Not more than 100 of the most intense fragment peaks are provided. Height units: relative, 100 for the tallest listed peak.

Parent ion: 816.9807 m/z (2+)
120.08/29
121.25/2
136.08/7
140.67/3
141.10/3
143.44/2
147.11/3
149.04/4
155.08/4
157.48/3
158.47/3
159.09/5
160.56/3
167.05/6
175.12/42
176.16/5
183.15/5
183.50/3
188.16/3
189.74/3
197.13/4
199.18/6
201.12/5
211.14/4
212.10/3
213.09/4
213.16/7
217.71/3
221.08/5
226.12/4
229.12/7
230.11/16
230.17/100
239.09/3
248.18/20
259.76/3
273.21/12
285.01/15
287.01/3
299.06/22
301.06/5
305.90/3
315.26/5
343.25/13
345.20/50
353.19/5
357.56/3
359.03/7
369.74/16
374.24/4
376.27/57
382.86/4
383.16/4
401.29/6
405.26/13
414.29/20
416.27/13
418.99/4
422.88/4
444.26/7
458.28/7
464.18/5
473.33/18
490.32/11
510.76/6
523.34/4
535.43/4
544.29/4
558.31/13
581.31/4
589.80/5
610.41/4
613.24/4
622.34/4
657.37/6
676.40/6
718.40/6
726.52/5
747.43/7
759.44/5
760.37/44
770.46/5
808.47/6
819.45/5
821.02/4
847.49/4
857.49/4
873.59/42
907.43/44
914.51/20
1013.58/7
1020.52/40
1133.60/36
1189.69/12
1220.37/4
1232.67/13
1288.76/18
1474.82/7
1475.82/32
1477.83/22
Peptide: [TMT6plex]-DVNSDFLLVILR
Reliability: 99%
PTMs: a TMT 6/10/11-plex tag on the N-terminus
Chemical formula: C72[13C]4H126N17[15N]O21
Calculated mass: 1631.9449 Da
Error: +1.2 ppm
Bond coverage: 9 of 11
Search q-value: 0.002
Taxon: Drosophila melanogaster
Fragment annotation: F immonium 120.08, y1 175.12, whole tag 230.17, b1 345.20, internal FLL 374.24, y3 401.29, a2 416.27, b2 444.26, internal NSDF 464.18, b3 558.31, y6 726.52, b5 760.37, p-17^2 808.47, y7 873.59, b6 907.43, b7 1020.52, b8 1133.60, y10 1189.69, b9 1232.67, y11 1288.76
Another precursor seems to contribute: [TMT6plex]-LDM[Oxidation]ITQNVIDEAIAWNK[TMT6plex], 3+, precursor 816.78. Ions: y1 376.27, b2 458.28, y2 490.32, y3 676.40, b4 718.40, y4 747.43, b5 819.45

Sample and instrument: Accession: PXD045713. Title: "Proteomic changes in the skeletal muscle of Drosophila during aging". Sample organism: Drosophila melanogaster. Conditions of this sample: run type: fraction series; strain: w1118; material: thorax (skeletal muscle), male; mixed conditions: age 1 week and 8 weeks; fraction: 2. Peptides were generated by digestion with trypsin. Instrument used: Orbitrap Fusion. Fragmentation used: HCD.